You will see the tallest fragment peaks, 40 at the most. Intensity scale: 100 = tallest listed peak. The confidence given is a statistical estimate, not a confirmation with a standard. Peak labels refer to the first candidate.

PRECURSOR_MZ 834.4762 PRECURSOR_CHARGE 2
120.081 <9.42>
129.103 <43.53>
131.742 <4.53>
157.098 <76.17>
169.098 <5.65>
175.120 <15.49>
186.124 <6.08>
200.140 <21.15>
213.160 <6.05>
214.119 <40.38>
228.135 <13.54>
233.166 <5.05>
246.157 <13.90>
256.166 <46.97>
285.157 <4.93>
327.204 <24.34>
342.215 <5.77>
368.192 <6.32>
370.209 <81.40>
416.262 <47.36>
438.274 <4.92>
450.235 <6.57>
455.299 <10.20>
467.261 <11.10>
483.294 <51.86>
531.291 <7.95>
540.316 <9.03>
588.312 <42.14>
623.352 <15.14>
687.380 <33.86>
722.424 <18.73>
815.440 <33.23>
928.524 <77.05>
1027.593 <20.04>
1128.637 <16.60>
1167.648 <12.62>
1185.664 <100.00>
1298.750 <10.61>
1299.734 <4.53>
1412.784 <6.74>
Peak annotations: a1 at 129.103, b1 at 157.098, y1 at 175.120, int(VN-28) at 186.124, int(NI-28) at 200.140, int(VL) at 213.160, int(VN) at 214.119, int(NI) at 228.135, y2 at 246.157, b2 at 256.166, int(NIG) at 285.157, int(VNI) at 327.204, a3 at 342.215, b3 at 370.209, y4 at 416.262, a4 at 455.299, b4 at 483.294, y5 at 531.291, b5 at 540.316, y6 at 588.312, b6-18 at 623.352, y7 at 687.380, b7-18 at 722.424, y8 at 815.440, y9 at 928.524, y10 at 1027.593, y11 at 1128.637, y12-18 at 1167.648, y12 at 1185.664, y13 at 1298.750, y14 at 1412.784
Interpretation: [+43.0058]-IVNIGTVLQVGDGIAR, highly likely
Modifications: carbamylation on the N-terminus
Formula: C72H126N22O23
Monoisotopic mass: 1666.9366 Da
Matched intensity: 94%
Backbone bonds with an ion: 14 of 15
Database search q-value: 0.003
Protein match: ATP synthase subunit alpha, chloroplastic (atpA, P06283)
Residues: 26-41
Protein's organism: Marchantia polymorpha
Precursor neutral mass: 1666.938 Da
Residues whose order the peaks leave open: G13-I14

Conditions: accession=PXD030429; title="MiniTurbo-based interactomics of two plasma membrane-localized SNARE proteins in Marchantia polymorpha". Species: Marchantia polymorpha. The proteins were cleaved with trypsin. Spectra from Q Exactive, fragmentation method HCD.